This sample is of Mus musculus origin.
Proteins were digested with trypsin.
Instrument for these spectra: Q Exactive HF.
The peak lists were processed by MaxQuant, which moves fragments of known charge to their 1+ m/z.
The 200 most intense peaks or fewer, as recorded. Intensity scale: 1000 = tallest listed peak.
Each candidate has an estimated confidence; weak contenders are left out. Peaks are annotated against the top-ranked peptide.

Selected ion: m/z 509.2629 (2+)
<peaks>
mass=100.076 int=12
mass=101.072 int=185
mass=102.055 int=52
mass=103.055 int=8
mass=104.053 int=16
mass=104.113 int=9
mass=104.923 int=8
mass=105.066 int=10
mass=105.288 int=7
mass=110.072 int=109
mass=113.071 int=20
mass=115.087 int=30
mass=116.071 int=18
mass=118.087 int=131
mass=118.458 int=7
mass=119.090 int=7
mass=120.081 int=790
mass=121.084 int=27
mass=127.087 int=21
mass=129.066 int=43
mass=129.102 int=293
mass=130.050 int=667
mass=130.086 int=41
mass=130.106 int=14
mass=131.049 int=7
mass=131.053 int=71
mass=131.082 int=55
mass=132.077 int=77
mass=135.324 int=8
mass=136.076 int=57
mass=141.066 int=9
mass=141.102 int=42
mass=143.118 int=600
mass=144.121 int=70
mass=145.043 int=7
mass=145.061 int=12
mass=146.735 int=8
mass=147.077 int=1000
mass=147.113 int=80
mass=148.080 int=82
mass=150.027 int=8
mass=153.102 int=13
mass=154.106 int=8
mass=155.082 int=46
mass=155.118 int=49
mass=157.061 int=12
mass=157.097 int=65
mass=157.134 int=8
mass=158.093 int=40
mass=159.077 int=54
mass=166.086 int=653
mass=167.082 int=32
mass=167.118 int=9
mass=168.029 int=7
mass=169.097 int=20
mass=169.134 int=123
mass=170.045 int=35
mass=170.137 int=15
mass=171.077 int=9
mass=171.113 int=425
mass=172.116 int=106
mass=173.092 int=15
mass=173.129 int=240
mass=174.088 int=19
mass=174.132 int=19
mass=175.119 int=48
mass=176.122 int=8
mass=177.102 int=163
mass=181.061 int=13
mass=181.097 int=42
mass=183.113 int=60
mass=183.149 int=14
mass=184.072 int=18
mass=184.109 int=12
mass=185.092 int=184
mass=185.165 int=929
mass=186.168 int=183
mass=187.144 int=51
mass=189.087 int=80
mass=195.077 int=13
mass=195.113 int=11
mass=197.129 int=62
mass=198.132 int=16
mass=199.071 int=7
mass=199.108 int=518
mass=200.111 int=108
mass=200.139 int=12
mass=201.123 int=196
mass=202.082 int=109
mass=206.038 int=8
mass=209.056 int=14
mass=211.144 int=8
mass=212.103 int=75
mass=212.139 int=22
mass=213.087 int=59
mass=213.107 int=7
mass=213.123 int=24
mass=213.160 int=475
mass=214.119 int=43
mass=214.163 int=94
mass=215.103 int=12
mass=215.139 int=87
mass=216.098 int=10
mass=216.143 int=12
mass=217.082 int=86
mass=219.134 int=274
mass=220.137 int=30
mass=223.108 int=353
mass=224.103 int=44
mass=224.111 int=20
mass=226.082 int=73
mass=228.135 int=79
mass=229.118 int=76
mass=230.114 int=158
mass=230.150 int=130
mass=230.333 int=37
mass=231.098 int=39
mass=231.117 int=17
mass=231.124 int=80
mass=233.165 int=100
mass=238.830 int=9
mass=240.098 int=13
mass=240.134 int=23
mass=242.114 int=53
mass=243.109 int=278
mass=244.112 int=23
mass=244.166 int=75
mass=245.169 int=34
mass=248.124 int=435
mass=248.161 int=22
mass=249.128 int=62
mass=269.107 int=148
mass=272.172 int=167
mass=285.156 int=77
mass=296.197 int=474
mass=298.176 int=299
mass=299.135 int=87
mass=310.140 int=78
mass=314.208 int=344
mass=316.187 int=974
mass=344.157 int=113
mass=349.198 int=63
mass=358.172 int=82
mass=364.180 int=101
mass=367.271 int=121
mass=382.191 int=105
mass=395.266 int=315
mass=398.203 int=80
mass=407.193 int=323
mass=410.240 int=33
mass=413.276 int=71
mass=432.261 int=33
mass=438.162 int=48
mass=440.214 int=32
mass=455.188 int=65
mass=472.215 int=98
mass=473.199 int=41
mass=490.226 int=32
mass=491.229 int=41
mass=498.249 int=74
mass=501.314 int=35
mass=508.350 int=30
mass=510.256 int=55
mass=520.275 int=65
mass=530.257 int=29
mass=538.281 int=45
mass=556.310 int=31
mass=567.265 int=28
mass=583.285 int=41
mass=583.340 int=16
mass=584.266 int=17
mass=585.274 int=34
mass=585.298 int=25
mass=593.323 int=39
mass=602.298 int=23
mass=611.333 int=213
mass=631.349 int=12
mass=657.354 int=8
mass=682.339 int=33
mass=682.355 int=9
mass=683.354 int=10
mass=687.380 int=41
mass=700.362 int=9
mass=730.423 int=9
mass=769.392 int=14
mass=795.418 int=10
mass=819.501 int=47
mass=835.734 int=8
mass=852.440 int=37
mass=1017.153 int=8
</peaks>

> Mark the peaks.
120.081 = Imm-F | 166.086 = y1 | 223.108 = y2 | 407.193 = y4 | 611.333 = b5 | 230.150 = b2 | 110.072 = Imm-H | 310.140 = y3 | 498.249 = b4 | 520.275 = y5 | 349.198 = b3-H2O | 593.323 = b5-H2O | 852.440 = b8 | 121.084 = Imm-F iso1 | 213.123 = b2-NH3 | 212.139 = b2-H2O | 224.111 = y2 iso1 | 583.340 = a5 | 104.053 = Imm-M | 795.418 = b7

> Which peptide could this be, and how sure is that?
{"TKHMLPSGF": "secure, 99%"}

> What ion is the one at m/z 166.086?
m/z 166.086 is due to y1, that is, the last residue (F), charge 1+.

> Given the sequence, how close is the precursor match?
m/z (calc) = 509.2629; error = -0.1 ppm.

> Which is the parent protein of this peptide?
Large ribosomal subunit protein eL32 (Rpl32, P62911), residues 66 to 74.

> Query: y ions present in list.
y1, y2, y3, y4 and y5.